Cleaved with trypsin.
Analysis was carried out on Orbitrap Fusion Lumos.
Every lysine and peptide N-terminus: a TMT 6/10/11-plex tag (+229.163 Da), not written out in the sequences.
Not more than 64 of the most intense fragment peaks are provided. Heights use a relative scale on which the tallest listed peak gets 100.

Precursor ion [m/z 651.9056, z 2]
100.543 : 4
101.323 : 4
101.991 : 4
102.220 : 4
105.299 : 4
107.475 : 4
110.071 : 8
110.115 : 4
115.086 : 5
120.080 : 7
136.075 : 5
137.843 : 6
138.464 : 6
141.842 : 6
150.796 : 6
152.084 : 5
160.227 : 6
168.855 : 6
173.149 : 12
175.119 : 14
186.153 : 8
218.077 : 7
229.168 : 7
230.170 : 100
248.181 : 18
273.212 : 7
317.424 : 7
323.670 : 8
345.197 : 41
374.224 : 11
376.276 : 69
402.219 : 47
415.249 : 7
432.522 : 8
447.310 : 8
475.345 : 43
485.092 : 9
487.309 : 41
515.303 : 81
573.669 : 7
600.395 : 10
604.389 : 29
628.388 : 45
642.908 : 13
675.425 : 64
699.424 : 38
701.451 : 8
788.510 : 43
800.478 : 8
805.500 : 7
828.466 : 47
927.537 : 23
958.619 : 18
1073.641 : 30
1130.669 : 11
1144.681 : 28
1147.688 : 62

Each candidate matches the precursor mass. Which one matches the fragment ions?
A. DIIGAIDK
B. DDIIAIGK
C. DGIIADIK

The answer is C, DGIIADIK. How many b and y ions match? 8 for A, 4 for B and 11 for C.

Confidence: confident
Marked peaks: y1 (376.276), y3 (604.389), y4 (675.425), y5 (788.510), y7 (958.619), b1 (345.197), b2 (402.219), b3 (515.303), b4 (628.388), b5 (699.424), b7 (927.537), a2 (374.224), a3 (487.309), a4 (600.395), p-18(2+) (642.908), cleaved tag (230.170)